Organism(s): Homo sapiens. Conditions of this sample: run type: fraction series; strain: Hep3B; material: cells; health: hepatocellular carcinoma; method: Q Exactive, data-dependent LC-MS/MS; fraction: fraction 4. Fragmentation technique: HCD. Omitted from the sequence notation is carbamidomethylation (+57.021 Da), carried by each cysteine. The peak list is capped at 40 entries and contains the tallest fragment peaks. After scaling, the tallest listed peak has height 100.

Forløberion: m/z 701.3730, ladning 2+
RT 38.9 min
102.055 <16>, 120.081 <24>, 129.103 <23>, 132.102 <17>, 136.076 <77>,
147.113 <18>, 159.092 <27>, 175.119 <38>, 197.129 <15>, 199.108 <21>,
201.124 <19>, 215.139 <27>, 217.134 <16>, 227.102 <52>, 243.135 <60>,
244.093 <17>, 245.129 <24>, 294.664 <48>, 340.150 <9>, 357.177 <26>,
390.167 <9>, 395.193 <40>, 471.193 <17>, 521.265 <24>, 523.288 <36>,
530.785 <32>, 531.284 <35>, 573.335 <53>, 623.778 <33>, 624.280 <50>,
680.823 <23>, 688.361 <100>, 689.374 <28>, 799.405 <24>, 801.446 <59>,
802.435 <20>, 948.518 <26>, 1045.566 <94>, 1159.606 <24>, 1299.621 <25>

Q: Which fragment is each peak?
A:
y1 +R: 175.119
y5: 573.335
y6 +N[+0.9840]: 688.361
y7 +L: 801.446
y8 +F: 948.518
y9 +P: 1045.566
y9²⁺: 523.288
y10 +N: 1159.606
b2 +IE: 243.135
b3 +N: 357.177
b3-NH3: 340.150
a2: 215.139
internal PF-CO: 217.134
internal EN: 244.093
internal PF: 245.129
immonium E: 102.055
immonium F: 120.081

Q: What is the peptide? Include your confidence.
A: IENPFLN[+0.9840]GEVIR
Reliability: 99%